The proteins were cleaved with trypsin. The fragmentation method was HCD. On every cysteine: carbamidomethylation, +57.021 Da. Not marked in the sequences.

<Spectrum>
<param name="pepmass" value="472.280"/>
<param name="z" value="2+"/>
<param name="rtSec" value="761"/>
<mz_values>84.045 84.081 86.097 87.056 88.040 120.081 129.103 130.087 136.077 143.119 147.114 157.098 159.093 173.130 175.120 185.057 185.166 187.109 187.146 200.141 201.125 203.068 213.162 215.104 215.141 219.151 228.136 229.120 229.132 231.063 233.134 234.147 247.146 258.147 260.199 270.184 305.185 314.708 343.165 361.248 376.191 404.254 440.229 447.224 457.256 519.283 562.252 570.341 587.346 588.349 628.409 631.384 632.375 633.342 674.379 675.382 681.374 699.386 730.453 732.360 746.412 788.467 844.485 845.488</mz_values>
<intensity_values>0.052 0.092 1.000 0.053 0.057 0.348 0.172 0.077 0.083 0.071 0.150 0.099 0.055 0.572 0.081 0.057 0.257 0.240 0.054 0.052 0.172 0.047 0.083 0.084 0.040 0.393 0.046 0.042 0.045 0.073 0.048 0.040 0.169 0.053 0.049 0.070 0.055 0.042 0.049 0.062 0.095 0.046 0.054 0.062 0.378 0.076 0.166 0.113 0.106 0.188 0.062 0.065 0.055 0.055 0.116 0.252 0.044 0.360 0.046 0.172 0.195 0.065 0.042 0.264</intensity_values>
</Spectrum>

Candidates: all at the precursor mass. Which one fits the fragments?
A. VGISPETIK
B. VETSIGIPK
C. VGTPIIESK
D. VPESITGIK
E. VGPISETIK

Result: A, VGISPETIK.

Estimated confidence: 99%
Interpreted peaks: 147.114 = y1; 260.199 = y2; 361.248 = y3; 587.346 = y5; 674.379 = y6; 844.485 = y8; 157.098 = b2; 270.184 = b3; 130.087 = y1-NH3; 129.103 = a2; 258.147 = internal-GIS; 84.045 = imm E-H2O; 84.081 = imm K-NH3; 86.097 = imm L/I